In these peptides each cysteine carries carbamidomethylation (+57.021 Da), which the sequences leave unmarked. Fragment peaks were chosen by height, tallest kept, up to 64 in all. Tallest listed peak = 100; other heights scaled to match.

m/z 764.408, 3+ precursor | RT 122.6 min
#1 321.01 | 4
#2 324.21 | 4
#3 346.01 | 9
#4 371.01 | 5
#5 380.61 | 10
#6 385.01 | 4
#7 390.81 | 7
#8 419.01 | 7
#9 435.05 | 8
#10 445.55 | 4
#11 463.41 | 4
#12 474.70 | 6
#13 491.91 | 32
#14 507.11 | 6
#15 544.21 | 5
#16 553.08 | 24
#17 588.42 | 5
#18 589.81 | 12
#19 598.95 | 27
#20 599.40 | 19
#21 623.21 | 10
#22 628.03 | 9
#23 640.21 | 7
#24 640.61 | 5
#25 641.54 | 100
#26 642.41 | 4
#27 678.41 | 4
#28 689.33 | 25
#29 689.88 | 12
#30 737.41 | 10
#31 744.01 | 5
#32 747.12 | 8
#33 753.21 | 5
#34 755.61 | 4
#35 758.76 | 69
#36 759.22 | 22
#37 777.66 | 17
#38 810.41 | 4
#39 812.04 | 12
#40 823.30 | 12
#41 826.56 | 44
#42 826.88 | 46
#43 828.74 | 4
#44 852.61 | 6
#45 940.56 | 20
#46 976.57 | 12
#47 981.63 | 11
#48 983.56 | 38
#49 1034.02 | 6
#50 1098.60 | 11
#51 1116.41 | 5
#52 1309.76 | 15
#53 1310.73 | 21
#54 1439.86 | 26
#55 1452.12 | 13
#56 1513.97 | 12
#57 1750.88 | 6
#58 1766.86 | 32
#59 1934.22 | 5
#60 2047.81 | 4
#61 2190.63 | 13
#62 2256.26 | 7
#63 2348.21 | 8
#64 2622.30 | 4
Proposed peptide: ILNAIDPDKDVDGFHPVNVGR
Confidence: very high, 99%
Modified residues: none
Elemental formula: C101H159N29O32
Monoisotopic mass: 2290.1706 Da
Share of listed intensity explained: 49%
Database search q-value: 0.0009
Source protein: Bifunctional protein FolD (folD, A0A975GHJ6)
Residues: 110-130
Organism: Desulfonema limicola
Marked peaks: y6 at 641.54, parent-H2O^3 at 758.76, y15^2 at 826.88, y9^2 at 491.91, y16 at 1766.86, y11^2 at 598.95, y13 at 1439.86, y19^3 at 689.33, y17^2 at 940.56, b12 at 1309.76, b14 at 1513.97, b7 at 737.41, b8 at 852.61, y5 at 544.21, b6 at 640.61, y6 M+1 at 642.41, b3-NH3 at 324.21, y4 at 445.55, y8^2 at 463.41

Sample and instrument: Source organism: Desulfonema limicola str. Jadebusen. Proteogenomic study of substrate-dependent catabolic and regulatory networks in the sulfate-reducing family Desulfobacteraceae. This dataset covers shotgun proteomes (soluble fraction) of Desulfonema limicola grown anaerobically with different organic substrates, here butyrate and a fatty acid mix, in biological replicates. The sample: strain: Jadebusen; material: cells; extract: whole-cell urea/thiourea lysate, tryptic in-solution digest (shotgun). The peptides result from digestion with trypsin. Instrument: Bruker Daltonics amaZon series. Expect fragment mass errors of up to 0.5 m/z.